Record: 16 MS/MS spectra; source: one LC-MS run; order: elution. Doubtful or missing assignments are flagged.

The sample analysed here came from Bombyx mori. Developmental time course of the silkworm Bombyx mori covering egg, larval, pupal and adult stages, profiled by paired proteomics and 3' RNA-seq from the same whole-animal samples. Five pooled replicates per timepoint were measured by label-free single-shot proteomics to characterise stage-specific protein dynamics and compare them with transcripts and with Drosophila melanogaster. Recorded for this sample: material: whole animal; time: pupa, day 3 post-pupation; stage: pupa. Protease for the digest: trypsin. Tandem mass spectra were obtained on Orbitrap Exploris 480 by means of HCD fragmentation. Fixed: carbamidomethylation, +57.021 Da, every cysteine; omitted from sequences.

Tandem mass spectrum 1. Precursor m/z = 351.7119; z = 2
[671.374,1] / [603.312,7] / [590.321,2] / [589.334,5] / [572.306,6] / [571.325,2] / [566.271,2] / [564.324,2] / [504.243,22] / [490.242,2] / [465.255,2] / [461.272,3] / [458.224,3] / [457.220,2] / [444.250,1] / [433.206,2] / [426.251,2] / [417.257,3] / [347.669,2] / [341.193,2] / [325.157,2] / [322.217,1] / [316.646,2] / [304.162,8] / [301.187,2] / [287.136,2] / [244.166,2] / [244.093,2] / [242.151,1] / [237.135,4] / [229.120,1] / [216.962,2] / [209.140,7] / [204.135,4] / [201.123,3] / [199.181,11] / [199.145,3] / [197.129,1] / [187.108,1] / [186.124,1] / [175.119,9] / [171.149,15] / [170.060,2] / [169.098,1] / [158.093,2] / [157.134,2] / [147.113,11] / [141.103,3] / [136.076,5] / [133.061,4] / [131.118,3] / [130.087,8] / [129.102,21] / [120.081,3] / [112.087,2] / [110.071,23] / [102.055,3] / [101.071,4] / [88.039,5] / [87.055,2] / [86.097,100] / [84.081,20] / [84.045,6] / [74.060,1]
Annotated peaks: -
Matches: not identified

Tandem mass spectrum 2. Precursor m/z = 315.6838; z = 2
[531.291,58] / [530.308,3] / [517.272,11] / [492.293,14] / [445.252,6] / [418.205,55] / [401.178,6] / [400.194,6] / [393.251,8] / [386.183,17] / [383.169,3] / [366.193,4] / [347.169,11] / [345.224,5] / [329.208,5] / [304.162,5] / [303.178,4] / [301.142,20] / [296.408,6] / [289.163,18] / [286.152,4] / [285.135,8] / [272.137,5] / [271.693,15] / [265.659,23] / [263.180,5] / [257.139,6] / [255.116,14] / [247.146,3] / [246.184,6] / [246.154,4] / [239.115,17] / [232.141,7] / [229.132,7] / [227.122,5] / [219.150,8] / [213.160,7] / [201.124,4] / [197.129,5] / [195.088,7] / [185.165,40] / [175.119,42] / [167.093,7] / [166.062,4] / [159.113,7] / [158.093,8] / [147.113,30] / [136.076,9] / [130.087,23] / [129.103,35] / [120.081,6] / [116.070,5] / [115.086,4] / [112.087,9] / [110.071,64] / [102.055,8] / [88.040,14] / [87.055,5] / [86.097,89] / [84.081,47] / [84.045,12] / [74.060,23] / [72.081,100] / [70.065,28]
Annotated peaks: -
Matches: not identified

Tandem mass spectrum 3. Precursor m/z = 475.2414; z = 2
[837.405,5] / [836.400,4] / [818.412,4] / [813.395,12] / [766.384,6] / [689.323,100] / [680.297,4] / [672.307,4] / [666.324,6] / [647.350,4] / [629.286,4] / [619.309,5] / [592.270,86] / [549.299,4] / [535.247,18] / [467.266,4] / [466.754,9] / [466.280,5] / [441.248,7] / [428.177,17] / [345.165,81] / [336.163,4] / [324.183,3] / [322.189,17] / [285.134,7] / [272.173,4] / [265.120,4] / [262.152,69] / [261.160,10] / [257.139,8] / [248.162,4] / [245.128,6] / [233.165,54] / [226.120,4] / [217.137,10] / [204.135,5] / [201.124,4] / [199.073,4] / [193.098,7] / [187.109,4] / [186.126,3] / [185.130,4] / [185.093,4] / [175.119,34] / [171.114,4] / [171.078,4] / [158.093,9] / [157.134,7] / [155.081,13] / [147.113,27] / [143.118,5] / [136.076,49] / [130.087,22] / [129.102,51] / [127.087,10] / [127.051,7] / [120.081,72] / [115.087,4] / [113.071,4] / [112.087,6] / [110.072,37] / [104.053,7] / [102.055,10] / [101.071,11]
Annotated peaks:
* 175.119 = y1 +R
* 262.152 = y2 +S
* 535.247 = y5 +GTD
* 592.270 = y6 +G
* 689.323 = y7 +P
* 345.165 = y7++
* 836.400 = y8 +F
* 261.160 = b2 +IF
* 158.093 = y1-NH3
* 245.128 = y2-NH3
* 336.163 = y7-H2O++
* 233.165 = a2
* 127.087 = PG-CO internal
* 155.081 = PG internal
* 428.177 = PGGTD internal
* 112.087 = imm R-NH3
* 120.081 = imm F
Matches:
#1 IFPGGTDSR	fairly confident

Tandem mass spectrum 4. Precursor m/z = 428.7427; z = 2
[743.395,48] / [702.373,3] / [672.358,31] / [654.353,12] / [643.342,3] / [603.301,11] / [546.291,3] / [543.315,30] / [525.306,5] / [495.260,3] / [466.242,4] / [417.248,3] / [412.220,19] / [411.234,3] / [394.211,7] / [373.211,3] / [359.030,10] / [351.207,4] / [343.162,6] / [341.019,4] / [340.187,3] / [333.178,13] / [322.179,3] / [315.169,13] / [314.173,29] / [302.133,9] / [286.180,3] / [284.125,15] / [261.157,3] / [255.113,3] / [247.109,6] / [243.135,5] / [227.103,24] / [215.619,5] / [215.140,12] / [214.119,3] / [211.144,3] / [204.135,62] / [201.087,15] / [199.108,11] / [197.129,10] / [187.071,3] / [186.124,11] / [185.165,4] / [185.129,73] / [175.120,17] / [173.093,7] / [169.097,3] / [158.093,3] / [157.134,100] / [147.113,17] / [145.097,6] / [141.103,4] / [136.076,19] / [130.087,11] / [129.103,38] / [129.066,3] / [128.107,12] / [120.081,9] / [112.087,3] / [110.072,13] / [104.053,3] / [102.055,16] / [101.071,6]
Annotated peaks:
* 147.113 = y1 +K
* 204.135 = y2 +G
* 333.178 = y3 +E
* 215.619 = y4++ +P
* 543.315 = y5 +I
* 672.358 = y6 +E
* 743.395 = y7 +A
* 185.129 = b2 +LA
* 314.173 = b3 +E
* 129.103 = y1-H2O
* 130.087 = y1-NH3
* 186.124 = y2-H2O
* 315.169 = y3-H2O
* 412.220 = y4-H2O
* 525.306 = y5-H2O
* 654.353 = y6-H2O
* 157.134 = a2
* 286.180 = a3
* 173.093 = AE-CO internal
* 187.071 = EG internal
* 199.108 = PE-CO internal
* 201.087 = AE internal
* 211.144 = IP internal
* 215.140 = EI-CO internal
* 227.103 = PE internal
* 243.135 = EI internal
* 284.125 = PEG internal
* 322.179 = EIP-H2O internal
* 340.187 = EIP internal
* 102.055 = imm E
Matches:
#1 LAEIPEGK	confident

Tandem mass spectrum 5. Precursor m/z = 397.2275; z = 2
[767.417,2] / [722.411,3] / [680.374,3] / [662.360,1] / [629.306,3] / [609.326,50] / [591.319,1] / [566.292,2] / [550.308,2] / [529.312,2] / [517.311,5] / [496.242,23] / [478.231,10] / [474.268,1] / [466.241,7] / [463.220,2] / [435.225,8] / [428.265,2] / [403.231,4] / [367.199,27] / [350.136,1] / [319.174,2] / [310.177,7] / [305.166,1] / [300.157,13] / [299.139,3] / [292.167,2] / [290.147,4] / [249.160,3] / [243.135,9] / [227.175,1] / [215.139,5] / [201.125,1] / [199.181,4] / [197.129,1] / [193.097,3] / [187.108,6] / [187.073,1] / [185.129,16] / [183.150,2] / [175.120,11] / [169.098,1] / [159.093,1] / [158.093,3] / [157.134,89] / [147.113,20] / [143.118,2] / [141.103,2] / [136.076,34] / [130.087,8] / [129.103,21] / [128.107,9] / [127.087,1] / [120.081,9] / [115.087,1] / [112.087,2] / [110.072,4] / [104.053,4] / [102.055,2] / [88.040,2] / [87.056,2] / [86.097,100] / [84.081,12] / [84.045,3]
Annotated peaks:
* 147.113 = y1 +K
* 310.177 = y2 +Y
* 367.199 = y3 +G
* 496.242 = y4 +E
* 609.326 = y5 +I
* 305.166 = y5++
* 722.411 = y6 +I
* 185.129 = b2 +AI
* 129.103 = y1-H2O
* 130.087 = y1-NH3
* 292.167 = y2-H2O
* 478.231 = y4-H2O
* 591.319 = y5-H2O
* 157.134 = a2
* 187.073 = EG internal
* 199.181 = II-CO internal
* 215.139 = IE-CO internal
* 227.175 = II internal
* 243.135 = IE internal
* 300.157 = IEG internal
* 350.136 = EGY internal
* 463.220 = IEGY internal
* 84.045 = imm E-H2O
* 84.081 = imm K-NH3
* 86.097 = imm L/I
* 102.055 = imm E
* 136.076 = imm Y
Matches:
#1 AIIEGYK	fairly confident

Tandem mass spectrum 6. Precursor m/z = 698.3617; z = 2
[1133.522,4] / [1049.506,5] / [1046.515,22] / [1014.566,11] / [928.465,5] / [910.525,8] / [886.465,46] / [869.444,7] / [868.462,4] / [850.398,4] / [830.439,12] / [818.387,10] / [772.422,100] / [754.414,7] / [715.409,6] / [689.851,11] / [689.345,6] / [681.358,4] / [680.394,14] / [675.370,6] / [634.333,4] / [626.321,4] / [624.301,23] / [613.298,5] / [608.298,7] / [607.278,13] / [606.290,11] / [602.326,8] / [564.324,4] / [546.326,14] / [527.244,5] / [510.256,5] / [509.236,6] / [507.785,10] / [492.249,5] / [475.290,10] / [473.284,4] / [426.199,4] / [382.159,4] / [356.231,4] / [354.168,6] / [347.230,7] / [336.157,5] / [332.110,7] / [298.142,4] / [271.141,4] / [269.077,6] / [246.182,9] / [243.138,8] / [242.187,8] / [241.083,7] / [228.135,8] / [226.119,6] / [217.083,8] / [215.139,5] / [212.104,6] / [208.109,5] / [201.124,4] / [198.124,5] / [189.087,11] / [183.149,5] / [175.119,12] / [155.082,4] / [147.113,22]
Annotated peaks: -
Matches: no confident match

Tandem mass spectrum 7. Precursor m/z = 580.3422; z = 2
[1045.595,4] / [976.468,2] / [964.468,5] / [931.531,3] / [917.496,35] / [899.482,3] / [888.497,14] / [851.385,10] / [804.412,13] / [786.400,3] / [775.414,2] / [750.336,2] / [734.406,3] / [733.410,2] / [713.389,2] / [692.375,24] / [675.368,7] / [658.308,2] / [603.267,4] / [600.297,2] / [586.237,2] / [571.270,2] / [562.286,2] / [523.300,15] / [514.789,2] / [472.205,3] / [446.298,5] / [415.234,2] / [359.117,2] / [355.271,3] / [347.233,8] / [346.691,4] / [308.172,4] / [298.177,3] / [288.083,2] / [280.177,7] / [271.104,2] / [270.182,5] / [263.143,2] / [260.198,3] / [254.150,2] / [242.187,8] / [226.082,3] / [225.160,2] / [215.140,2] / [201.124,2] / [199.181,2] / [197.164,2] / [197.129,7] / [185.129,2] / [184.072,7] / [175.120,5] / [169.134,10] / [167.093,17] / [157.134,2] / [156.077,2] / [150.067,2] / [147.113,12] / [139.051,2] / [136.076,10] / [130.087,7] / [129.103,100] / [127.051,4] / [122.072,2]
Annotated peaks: -
Matches: unknown
Some peaks fit a peptide that may have been co-isolated: IKLENDVSLK, charge 2, m/z 579.84; its peaks: y1 147.113, b2 242.187, y2 260.198, b3 355.271, y4 446.298, y6 675.368, y7 804.412, b8 899.482, y8 917.496, y9 1045.595

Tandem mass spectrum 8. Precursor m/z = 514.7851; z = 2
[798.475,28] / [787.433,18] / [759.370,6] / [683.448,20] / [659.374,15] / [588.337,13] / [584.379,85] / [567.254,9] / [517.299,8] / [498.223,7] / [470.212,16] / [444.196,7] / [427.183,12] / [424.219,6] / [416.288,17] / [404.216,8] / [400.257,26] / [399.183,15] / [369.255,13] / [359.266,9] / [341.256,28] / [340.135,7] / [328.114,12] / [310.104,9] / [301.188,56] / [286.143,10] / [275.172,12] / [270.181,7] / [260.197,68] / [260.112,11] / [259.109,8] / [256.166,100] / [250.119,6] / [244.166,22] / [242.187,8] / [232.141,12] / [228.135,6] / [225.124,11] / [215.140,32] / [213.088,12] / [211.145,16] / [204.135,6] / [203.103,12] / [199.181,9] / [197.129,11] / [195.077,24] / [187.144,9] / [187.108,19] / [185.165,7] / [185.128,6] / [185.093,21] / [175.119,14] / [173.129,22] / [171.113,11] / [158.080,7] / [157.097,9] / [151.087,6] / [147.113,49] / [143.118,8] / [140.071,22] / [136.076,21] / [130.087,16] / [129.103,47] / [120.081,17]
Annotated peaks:
* 147.113 = y1 +K
* 244.166 = y2 +P
* 301.188 = y3 +G
* 400.257 = y4 +V
* 584.379 = y6 +AL
* 683.448 = y7 +V
* 798.475 = y8 +D
* 129.103 = y1-H2O
* 130.087 = y1-NH3
* 213.088 = b2-H2O
* 328.114 = b3-H2O
* 427.183 = b4-H2O
* 498.223 = b5-H2O
* 203.103 = a2
* 270.181 = LVG internal
* 286.143 = DVA internal
Matches:
#1 ETDVALVGPK	confident

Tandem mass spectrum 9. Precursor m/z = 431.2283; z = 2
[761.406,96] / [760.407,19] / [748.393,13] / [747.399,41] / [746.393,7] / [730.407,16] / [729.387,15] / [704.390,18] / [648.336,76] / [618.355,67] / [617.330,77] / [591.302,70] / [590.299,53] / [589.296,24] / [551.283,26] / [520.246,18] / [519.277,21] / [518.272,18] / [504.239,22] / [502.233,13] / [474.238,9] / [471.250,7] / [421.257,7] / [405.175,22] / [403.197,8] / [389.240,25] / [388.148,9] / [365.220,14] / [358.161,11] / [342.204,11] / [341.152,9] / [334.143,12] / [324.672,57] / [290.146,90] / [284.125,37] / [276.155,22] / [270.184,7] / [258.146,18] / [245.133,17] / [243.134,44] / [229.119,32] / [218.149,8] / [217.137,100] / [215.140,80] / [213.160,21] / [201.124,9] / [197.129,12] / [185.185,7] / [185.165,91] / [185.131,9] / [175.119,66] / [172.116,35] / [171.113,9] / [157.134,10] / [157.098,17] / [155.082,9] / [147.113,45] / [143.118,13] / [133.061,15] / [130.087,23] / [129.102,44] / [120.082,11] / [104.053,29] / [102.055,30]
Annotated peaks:
* 175.119 = y1 +R
* 290.146 = y2 +D
* 405.175 = y3 +D
* 504.239 = y4 +V
* 617.330 = y5 +I
* 730.407 = y6 +I
* 245.133 = b2 +MI
* 388.148 = y3-NH3
* 217.137 = a2
* 104.053 = imm M
Matches:
#1 MIIVDDR	fairly confident

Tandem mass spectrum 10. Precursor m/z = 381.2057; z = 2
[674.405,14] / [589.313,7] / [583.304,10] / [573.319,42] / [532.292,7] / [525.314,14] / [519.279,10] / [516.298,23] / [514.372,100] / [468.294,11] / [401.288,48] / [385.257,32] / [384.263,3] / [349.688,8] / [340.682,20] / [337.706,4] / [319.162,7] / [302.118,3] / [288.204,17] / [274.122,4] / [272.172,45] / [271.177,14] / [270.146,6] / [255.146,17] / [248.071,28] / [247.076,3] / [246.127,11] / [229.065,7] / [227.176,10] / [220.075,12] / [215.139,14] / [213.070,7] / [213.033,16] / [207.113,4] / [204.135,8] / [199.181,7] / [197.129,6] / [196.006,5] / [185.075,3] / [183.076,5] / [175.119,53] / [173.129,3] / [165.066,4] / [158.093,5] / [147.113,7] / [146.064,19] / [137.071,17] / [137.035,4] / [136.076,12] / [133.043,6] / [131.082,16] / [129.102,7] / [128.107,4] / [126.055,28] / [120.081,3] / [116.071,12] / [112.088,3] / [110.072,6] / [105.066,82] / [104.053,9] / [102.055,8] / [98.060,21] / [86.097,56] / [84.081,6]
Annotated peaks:
* 147.113 = y1 +K
* 204.135 = y2 +G
* 319.162 = y3 +D
* 215.139 = b2 +TI
* 129.102 = y1-H2O
* 197.129 = b2-H2O
* 84.081 = imm K-NH3
* 86.097 = imm L/I
Matches:
#1 TIDLDGK	doubtful

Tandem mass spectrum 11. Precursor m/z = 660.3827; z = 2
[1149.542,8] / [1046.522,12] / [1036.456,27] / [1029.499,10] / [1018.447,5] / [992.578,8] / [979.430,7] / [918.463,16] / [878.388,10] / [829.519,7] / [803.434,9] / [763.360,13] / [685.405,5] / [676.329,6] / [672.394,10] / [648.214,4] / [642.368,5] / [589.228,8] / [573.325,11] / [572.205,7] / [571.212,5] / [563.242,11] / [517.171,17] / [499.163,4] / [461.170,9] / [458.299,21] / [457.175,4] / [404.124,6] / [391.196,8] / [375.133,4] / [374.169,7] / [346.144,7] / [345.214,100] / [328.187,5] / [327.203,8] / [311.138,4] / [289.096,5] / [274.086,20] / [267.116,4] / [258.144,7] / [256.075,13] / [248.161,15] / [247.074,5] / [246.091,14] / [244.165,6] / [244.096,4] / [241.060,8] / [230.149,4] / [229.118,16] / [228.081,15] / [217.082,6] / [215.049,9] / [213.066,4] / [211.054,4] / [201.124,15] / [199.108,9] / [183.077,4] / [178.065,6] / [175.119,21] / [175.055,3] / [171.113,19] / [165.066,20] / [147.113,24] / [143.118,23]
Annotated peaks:
* 147.113 = y1 +K
* 244.165 = y2 +P
* 829.519 = y8
* 992.578 = y9 +Y
* 229.118 = b2 +DL
* 328.187 = b3 +V
* 201.124 = a2
Matches:
#1 DLVYGSITVKPK	tentative

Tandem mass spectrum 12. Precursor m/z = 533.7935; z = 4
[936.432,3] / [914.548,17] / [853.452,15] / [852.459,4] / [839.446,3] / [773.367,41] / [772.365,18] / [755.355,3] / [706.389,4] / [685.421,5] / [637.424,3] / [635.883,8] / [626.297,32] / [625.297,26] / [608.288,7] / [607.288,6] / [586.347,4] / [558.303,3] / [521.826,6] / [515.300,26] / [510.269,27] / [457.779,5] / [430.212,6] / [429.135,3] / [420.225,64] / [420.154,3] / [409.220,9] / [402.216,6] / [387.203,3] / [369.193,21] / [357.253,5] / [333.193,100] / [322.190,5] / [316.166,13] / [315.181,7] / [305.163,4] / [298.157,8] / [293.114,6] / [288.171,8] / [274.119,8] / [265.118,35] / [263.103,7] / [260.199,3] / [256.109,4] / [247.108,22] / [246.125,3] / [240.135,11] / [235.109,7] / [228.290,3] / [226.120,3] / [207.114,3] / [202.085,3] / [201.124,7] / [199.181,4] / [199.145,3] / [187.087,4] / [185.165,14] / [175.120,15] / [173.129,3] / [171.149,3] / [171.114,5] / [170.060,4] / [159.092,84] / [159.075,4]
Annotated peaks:
* 260.199 = y2 +IK
* 357.253 = y3 +P
* 914.548 = y8
* 457.779 = y8++
* 521.826 = y9++ +K
* 586.347 = y10++ +E
* 635.883 = y11++ +V
* 685.421 = y12++ +V
* 171.114 = b2 +AV
Matches:
#1 AVQDDSFVVEKPQFGKPIK	fairly confident

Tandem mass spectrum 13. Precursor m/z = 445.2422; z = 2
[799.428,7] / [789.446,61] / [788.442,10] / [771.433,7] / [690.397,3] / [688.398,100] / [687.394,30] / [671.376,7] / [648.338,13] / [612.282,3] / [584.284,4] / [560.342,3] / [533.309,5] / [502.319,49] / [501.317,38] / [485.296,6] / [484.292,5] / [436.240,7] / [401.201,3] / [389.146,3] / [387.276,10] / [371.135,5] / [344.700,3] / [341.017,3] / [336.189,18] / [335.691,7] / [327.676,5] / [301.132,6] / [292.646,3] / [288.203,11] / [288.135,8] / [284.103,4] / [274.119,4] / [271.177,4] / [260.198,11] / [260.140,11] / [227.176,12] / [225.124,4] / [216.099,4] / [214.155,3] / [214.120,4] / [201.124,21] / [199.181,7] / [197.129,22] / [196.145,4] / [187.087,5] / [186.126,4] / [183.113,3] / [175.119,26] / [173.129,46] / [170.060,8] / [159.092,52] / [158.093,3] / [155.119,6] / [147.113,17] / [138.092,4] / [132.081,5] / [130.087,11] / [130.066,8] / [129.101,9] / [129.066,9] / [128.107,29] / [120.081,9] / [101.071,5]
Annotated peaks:
* 147.113 = y1 +K
* 260.198 = y2 +L
* 533.309 = y4 +SW
* 648.338 = y5 +D
* 129.101 = y1-H2O
* 130.087 = y1-NH3
* 225.124 = b2-NH3
* 612.282 = b5-H2O
* 101.071 = a1
* 214.155 = a2
* 436.240 = prec-H2O++
* 159.092 = imm W
Matches:
#1 QLDSWLK	leaning

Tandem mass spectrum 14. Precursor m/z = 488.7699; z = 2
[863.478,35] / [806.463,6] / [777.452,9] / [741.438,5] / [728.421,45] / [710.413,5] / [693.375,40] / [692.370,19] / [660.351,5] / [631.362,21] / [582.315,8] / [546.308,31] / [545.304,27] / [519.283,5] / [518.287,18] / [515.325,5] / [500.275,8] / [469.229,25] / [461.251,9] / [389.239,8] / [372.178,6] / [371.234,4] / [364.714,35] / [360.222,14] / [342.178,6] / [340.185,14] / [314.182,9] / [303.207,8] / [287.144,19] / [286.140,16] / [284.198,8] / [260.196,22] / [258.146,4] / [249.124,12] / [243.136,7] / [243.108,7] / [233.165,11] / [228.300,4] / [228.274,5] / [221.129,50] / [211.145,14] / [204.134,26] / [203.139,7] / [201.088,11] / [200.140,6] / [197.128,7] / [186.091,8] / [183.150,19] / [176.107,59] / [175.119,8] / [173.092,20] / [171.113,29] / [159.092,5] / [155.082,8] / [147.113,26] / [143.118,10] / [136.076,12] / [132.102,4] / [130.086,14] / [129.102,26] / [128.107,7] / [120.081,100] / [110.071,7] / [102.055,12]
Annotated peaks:
* 147.113 = y1 +K
* 260.196 = y2 +L
* 389.239 = y3 +E
* 518.287 = y4 +E
* 631.362 = y5 +L
* 728.421 = y6 +P
* 364.714 = y6++
* 249.124 = b2 +FT
* 129.102 = y1-H2O
* 130.086 = y1-NH3
* 371.234 = y3-H2O
* 500.275 = y4-H2O
* 710.413 = y6-H2O
* 221.129 = a2
* 340.185 = PLE internal
* 372.178 = LEE internal
* 469.229 = PLEE internal
* 582.315 = PLEEL internal
* 102.055 = imm E
* 120.081 = imm F
Matches:
#1 FTPLEELK	fairly confident

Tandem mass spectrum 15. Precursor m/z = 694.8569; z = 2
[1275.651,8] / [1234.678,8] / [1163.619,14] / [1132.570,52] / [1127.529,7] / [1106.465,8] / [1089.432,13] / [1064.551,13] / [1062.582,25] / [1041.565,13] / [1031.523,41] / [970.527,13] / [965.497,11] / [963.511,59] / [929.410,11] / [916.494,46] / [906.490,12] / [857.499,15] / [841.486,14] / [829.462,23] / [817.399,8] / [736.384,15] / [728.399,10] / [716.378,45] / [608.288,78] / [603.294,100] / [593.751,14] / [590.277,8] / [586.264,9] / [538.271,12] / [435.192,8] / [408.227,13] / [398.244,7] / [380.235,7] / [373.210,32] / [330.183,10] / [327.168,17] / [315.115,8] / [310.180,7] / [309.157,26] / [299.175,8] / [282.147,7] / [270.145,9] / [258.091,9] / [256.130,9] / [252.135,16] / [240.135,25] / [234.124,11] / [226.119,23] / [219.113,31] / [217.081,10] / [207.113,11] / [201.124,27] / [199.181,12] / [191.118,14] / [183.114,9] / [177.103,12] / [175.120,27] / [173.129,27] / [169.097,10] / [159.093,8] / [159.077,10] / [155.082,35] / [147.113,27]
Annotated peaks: -
Matches: none found

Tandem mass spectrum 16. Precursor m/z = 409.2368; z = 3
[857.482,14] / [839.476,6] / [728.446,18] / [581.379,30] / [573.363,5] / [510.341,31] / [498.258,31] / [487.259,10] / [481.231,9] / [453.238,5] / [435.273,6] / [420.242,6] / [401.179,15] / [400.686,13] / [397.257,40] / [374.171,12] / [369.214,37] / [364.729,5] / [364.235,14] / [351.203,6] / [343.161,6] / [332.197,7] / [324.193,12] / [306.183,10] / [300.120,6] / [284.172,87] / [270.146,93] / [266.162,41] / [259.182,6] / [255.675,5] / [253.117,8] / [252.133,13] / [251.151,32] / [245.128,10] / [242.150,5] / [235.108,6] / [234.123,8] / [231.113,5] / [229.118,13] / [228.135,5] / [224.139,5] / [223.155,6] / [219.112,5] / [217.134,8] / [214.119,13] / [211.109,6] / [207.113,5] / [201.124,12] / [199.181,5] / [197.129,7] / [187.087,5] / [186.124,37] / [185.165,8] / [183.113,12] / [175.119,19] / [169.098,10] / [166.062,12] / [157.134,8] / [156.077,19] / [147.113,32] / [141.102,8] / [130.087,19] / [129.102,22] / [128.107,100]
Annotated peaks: -
Matches: not identified